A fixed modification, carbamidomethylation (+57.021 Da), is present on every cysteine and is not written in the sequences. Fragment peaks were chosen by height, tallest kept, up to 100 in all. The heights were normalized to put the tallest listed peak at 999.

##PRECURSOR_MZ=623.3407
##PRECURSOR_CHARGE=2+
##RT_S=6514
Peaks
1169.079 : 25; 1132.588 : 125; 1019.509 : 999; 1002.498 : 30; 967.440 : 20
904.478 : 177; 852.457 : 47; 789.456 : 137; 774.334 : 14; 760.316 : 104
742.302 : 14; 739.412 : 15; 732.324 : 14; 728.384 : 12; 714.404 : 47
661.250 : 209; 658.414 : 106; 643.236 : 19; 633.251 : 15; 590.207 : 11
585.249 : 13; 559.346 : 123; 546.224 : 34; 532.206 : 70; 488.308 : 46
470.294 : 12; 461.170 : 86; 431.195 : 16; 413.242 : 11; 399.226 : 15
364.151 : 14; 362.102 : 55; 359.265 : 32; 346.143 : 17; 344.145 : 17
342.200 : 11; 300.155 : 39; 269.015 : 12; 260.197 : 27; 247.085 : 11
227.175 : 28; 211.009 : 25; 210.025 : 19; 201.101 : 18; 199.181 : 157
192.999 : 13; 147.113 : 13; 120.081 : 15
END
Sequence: LIDDMVAQ(+0.98)VLK
Confidence: 0.99
Other candidates: n/a
Formula: C55H96N12O18S
Mass error: -1.4 ppm
Cleavages seen: 10 of 10
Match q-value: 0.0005
Species: Homo sapiens
Order taken from the database: none
Peak assignments: 1019.509 (y9), 904.478 (y8), 199.181 (a2), 789.456 (y7), 1132.588 (y10), 559.346 (y5), 658.414 (y6), 461.170 (DDMV internal), 362.102 (DDM internal), 488.308 (y4), 300.155 (VAQ(+0.98) internal), 359.265 (y3), 227.175 (b2), 260.197 (y2), 346.143 (DMV internal), 344.145 (IDD internal), 431.195 (MVAQ(+0.98) internal), 399.226 (VAQ(+0.98)V internal), 147.113 (y1), 470.294 (y4-H2O), 342.200 (b3), 413.242 (AQ(+0.98)VL internal)

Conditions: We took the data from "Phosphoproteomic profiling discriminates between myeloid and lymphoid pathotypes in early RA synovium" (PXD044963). Species sampled: Homo sapiens. Recorded for this sample: material: synovial tissue biopsy; clinical group: rheumatoid arthritis, lymphoid pathotype; treatment: none (treatment-naive); extract: total proteome. Digestion was done with trypsin. MS/MS acquired on Q Exactive.